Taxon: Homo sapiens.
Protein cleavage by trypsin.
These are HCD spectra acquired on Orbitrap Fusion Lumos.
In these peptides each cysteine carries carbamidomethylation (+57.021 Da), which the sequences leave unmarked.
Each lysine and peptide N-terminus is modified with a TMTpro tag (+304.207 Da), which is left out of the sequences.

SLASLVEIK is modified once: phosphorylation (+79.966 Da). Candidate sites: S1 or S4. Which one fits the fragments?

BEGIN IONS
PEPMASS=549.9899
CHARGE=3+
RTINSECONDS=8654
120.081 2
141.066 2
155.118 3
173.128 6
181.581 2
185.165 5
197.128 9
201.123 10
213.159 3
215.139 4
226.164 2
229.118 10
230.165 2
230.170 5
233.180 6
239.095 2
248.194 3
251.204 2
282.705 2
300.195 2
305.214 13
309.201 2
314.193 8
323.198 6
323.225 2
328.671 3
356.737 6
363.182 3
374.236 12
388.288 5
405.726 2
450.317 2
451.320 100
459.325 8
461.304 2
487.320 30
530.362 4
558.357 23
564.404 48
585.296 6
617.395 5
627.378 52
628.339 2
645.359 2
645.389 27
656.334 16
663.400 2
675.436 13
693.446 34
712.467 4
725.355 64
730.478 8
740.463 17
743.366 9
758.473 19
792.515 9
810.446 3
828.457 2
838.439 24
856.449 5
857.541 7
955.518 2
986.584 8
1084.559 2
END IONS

Agreement with b2 at 585.296 and b3 at 656.334 is found for S1 but not for S4. The site is S1, that is, S(ph)LASLVEIK.

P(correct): 99%
Peak annotations:
451.320: y1
226.164: y1++
564.404: y2
282.705: y2++
693.446: y3
792.515: y4
585.296: b2
656.334: b3
743.366: b4
856.449: b5
955.518: b6
1084.559: b7
675.436: y3-H2O
487.320: b2-H3PO4
558.357: b3-H3PO4
645.389: b4-H3PO4
725.355: b4-H2O
758.473: b5-H3PO4
838.439: b5-H2O
857.541: b6-H3PO4
986.584: b7-H3PO4
628.339: a3
828.457: a5
173.128: int. SL-CO
185.165: int. LV-CO
201.123: int. SL
213.159: int. LV
229.118: int. VE
305.214: cleaved tag